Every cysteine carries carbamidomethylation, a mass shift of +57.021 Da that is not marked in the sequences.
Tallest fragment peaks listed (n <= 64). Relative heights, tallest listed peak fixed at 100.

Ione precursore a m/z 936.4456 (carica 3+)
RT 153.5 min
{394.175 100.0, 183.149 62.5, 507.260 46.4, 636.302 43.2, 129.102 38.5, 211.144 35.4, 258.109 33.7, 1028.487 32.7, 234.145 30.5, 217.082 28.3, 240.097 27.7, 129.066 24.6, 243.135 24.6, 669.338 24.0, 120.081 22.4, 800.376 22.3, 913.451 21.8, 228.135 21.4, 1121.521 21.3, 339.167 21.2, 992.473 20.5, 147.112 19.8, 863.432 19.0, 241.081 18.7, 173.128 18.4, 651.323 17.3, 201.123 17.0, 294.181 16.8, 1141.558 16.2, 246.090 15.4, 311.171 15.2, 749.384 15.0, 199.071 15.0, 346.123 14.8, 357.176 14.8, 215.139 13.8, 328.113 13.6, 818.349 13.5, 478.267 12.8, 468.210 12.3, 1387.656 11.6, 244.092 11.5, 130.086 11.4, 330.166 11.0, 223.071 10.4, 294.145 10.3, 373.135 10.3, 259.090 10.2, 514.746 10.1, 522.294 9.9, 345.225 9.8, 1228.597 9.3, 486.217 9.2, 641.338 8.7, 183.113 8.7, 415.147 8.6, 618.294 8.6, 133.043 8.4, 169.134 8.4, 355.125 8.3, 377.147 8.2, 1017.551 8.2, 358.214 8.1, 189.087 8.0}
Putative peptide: PLFSSHMIDLSEESLEENIEICSK [99%]
Backbone bonds with an ion: 17 of 23 | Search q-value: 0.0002 | Protein: Fructose-bisphosphate aldolase (fbaA, B4EUH9) | Location: 137-160 | Organism: Proteus mirabilis | Neutral mass: 2806.315 Da | Order not fixed by the main ion series: P1-L2, S4-H6, E12-L15
Identified fragments: 120.081: Imm-F; 129.102: y1-H2O; 130.086: y1-NH3; 133.043: Imm-C(cam); 147.112: y1; 173.128: int(LS-CO); 183.113: int(LS-H2O); 183.149: a2; 189.087: int(SE-CO); 199.071: int(SE-H2O); 201.123: int(LS); 211.144: b2; 215.139: int(LE-CO); 217.082: int(SE); 228.135: int(NI); 234.145: y2; 243.135: int(LE); 244.092: int(EN); 328.113: int(SEE-H2O); 330.166: int(LSE); 339.167: int(ENI-H2O); 346.123: int(SEE); 355.125: int(EEN-H2O); 357.176: int(ENI); 358.214: b3; 373.135: int(EEN); 377.147: y3-NH3; 394.175: y3; 486.217: int(LEEN); 507.260: y4; 514.746: b9²⁺; 618.294: y5-H2O; 636.302: y5; 641.338: a6; 651.323: b6-H2O; 669.338: b6; 749.384: y6; 800.376: b7; 863.432: y7; 913.451: b8; 992.473: y8; 1028.487: b9; 1121.521: y9; 1141.558: b10; 1228.597: b11

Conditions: The study covers Candida albicans and Proteus mirabilis HI4320. Experimental condition: strain: HI4320; medium: KBM cell culture medium; treatment: none (unconditioned medium); time: 5 h. The digesting enzyme was trypsin. Which instrument? Q Exactive HF.